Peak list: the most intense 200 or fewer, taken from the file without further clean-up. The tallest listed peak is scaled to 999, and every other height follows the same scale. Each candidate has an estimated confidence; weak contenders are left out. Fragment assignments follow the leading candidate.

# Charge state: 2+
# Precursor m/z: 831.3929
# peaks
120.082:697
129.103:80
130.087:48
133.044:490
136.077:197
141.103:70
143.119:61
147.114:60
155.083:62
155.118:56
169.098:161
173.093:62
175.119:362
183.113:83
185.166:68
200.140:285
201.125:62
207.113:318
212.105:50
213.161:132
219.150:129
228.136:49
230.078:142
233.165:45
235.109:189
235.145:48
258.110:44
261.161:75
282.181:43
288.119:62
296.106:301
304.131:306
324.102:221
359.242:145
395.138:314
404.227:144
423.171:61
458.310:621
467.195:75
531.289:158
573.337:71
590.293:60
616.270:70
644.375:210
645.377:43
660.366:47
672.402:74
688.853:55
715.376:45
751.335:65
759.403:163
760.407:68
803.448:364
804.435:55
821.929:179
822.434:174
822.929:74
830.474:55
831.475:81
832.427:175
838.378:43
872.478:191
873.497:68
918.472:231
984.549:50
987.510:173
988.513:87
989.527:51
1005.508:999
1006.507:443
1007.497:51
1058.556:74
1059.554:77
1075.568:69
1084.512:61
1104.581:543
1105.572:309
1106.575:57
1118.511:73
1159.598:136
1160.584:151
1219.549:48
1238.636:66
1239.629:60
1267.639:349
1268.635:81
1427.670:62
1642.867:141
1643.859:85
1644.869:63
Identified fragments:
- y1 +R, 175.119
- y4 +GLI, 458.310
- y5 +D, 573.337
- y6 +V, 672.402
- y7 +M, 803.448
- y8 +D, 918.472
- y9 +S, 1005.508
- y10 +V, 1104.581
- y11 +Y, 1267.639
- y12 +C[+57.0215], 1427.670
- b2 +SF, 235.109
- b3 +C[+57.0215], 395.138
- a2, 207.113
- internal C[+57.0215]Y-CO, 296.106
- internal C[+57.0215]Y, 324.102
- internal C[+57.0215]YV, 423.171
- imm. F, 120.082
- imm. C(cam), 133.044
- imm. Y, 136.077
- y9 iso1, 1006.507
- y11 iso1, 1268.635
Proposed sequence: SFC[+57.0215]YVSDMVDGLIR
How sure: very high, 99%
Formula: C72H112N18O23S2
Calculated monoisotopic mass: 1660.7589 Da
Mass error: +7.4 ppm
Bond coverage: 10 of 13
From protein: UDP-glucuronic acid decarboxylase 3 (UXS3, Q9FIE8)
Stretches of unproven order: S1-F2, G11-I13

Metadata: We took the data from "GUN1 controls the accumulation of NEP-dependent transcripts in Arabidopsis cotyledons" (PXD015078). Origin (species): Arabidopsis thaliana. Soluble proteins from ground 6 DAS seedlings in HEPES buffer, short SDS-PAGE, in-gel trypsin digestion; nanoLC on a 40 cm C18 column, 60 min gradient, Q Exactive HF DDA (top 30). Recorded for this sample: strain: Col-0; genotype: wild type; material: seedlings (cotyledons); treatment: lincomycin; time: 6 days after sowing; extract: soluble protein fraction. Protease: trypsin.